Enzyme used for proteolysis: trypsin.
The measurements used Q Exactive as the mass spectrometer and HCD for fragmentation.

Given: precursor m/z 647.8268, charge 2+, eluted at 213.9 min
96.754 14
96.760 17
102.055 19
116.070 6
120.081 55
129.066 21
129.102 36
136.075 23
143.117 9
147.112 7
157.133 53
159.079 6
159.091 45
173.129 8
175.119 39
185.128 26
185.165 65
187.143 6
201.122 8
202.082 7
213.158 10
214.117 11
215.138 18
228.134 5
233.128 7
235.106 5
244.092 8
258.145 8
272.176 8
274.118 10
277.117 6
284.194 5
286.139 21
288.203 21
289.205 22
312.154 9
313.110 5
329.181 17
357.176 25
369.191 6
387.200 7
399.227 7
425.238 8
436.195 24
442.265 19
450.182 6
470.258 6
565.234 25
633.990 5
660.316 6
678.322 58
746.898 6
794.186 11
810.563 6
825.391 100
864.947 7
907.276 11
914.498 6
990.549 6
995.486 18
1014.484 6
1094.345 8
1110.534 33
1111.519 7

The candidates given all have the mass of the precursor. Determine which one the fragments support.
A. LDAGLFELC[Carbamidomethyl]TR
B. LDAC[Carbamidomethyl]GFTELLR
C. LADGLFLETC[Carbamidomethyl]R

It is C, LADGLFLETC[Carbamidomethyl]R. Matched b and y ions per candidate: 7 for A, 3 for B and 10 for C.

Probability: 99%
Identified fragments: imm E (102.055) | imm F (120.081) | a2 (157.133) | y1 (175.119) | b2 (185.128) | internal ADG (244.092) | internal DGL (286.139) | a4 (329.181) | b4 (357.176) | y3 (436.195) | a5 (442.265) | b5 (470.258) | y4 (565.234) | y5-H2O (660.316) | y5 (678.322) | y6 (825.391) | y8 (995.486) | y9 (1110.534)